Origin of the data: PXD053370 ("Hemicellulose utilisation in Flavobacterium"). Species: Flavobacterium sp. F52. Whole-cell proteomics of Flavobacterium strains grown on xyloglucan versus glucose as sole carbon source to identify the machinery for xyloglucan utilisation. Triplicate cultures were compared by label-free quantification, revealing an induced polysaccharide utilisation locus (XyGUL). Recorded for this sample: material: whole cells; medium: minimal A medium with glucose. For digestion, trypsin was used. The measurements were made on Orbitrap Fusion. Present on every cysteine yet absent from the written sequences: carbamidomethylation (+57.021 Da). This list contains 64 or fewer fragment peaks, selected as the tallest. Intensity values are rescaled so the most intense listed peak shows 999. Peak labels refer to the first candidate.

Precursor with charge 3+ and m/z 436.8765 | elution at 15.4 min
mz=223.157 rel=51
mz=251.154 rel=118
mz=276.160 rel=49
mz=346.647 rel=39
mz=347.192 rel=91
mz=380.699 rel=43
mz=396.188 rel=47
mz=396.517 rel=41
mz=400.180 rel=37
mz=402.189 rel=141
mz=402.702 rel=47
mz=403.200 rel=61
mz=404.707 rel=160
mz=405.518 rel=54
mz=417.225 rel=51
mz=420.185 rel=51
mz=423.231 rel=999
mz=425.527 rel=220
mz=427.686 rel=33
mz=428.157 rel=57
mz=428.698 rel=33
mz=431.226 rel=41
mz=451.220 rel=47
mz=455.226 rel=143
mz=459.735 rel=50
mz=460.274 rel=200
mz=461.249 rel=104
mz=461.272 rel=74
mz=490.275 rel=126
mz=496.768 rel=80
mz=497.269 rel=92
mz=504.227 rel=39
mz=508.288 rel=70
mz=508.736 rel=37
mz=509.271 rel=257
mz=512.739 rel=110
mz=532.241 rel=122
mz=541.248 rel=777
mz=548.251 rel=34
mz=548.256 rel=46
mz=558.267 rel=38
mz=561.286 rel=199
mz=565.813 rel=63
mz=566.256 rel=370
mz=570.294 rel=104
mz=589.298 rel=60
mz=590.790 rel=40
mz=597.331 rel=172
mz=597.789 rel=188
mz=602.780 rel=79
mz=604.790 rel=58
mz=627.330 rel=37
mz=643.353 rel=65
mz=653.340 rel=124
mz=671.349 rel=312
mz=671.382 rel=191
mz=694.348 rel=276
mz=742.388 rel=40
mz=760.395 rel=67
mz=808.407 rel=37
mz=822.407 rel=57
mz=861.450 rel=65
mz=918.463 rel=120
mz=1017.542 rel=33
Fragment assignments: 400.180 (b4+), 402.702 (y6-H2O++), 403.200 (y6-NH3++), 420.185 (y3-NH3+), 455.226 (y7++), 504.227 (y8-NH3++), 512.739 (y8++), 532.241 (y9-H2O++), 541.248 (y9++), 548.251 (y4-H2O+), 566.256 (y4+), 597.789 (y10++), 694.348 (y5+), 822.407 (y6+)
Leading candidate: NLGDSQKEFDR (99%)
Molecular formula: C54H85N17O21
Calculated monoisotopic mass: 1307.6106 Da
Error: -2.2 ppm
Bonds covered: 7 of 10
Order not shown by the fragments: E8-R11